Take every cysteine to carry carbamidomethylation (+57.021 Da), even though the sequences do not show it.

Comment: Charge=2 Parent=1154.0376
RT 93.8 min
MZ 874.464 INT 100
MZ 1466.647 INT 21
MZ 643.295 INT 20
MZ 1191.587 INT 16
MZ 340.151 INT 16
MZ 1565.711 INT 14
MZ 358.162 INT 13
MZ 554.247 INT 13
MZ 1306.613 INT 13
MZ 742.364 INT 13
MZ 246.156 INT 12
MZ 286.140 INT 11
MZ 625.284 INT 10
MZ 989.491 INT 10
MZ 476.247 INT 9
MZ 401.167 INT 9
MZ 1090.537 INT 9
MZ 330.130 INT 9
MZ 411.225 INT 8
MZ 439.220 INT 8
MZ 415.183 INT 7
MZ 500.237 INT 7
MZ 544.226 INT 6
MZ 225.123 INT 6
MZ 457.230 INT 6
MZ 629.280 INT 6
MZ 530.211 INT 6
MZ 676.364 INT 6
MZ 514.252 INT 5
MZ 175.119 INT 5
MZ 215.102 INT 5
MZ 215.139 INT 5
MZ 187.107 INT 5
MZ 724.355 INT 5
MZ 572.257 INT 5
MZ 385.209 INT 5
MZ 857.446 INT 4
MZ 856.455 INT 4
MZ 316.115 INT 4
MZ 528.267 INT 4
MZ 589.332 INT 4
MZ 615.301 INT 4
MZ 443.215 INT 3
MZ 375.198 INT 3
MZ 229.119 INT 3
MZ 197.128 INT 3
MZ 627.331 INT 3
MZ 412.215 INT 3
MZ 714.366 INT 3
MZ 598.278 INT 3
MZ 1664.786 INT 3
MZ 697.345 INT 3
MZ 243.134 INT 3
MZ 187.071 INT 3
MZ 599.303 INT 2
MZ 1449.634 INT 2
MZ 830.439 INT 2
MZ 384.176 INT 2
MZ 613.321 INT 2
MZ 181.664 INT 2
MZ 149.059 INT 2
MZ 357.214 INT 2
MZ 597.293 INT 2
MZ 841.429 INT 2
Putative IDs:
1. ELDVDAVVCDTTDPTSLTEAR (prob. 99%)
Modifications: only the fixed ones | Error: +1.0 ppm | Share of listed intensity explained: 83% | Bond coverage: 18 of 20 | Organism: Mycobacterium tuberculosis | Precursor neutral mass: 2306.061 Da | Stretches of unproven order: E1-L2, P14-T15
Explained peaks: 874.464 (y8), 1466.647 (y13), 643.295 (b6), 1191.587 (y11), 340.151 (b3-H2O), 1565.711 (y14), 358.162 (b3), 554.247 (b5-H2O), 1306.613 (y12), 742.364 (b7), 246.156 (y2), 286.140 (int. VDA), 625.284 (b6-H2O), 989.491 (y9), 476.247 (y4), 401.167 (int. DVDA), 1090.537 (y10), 330.130 (int. DVD), 439.220 (b4-H2O), 415.183 (int. TTDP), 225.123 (b2-H2O), 457.230 (b4), 676.364 (y6), 175.119 (y1), 215.102 (int. DV), 215.139 (a2), 187.107 (int. DV-CO), 724.355 (b7-H2O), 572.257 (b5), 385.209 (int. VDAV), 856.455 (y8-H2O), 589.332 (y5), 615.301 (a6), 443.215 (int. LDVD), 375.198 (y3), 229.119 (int. LD), 714.366 (a7), 1664.786 (y15), 243.134 (b2), 187.071 (int. DA), 841.429 (b8)

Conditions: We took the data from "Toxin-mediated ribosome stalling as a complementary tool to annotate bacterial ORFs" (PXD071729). Taxonomy: Mycobacterium tuberculosis H37Rv. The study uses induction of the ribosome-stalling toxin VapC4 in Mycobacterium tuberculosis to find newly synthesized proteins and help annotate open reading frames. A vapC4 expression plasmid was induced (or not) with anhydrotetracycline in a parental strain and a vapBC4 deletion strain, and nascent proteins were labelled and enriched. Cleaved with trypsin. The spectra were recorded on Orbitrap Eclipse.